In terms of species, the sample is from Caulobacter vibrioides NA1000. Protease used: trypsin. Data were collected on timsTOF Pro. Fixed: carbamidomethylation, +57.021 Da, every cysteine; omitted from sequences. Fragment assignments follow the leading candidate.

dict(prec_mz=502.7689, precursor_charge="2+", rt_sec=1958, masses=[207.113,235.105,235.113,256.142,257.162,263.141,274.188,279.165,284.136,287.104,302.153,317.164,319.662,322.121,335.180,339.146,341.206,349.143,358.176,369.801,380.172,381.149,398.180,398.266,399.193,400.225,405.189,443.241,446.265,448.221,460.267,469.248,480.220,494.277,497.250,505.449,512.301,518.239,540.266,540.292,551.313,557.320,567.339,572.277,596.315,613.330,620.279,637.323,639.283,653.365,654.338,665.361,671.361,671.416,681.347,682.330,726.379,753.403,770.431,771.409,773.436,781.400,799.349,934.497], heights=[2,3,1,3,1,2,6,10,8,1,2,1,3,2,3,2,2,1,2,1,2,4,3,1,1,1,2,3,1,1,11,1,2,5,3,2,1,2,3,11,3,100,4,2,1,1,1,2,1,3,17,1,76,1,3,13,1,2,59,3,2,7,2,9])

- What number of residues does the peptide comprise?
  Residue count: 8.

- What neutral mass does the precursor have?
  1003.523 Da, obtained as 2 × (m/z − 1.00728).

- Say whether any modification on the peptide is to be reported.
  Nope.

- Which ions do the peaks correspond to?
  207.113 -> a(2), 235.105 -> b(2), 257.162 -> y(2)-NH3, 263.141 -> internal YV, 274.188 -> y(2), 279.165 -> y(4)^2, 398.180 -> internal NPW, 443.241 -> y(3)-NH3, 448.221 -> b(4), 460.267 -> y(3), 497.250 -> internal VNPW, 540.292 -> y(4)-NH3, 557.320 -> y(4), 654.338 -> y(5)-NH3, 671.361 -> y(5), 753.403 -> y(6)-NH3, 770.431 -> y(6)

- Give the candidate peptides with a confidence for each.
  AYVNPWVR
How sure: 99%

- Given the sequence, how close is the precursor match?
  Calculation gives m/z 502.7693, hence an error of -0.7 ppm.

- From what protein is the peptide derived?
  Heme chaperone-apocytochrome heme-lyase (CCNA_02848, A0A0H3CBM0), residues 618 to 625.

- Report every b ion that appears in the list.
  b2 and b4.

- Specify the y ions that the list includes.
  y2, y3, y4, y5 and y6.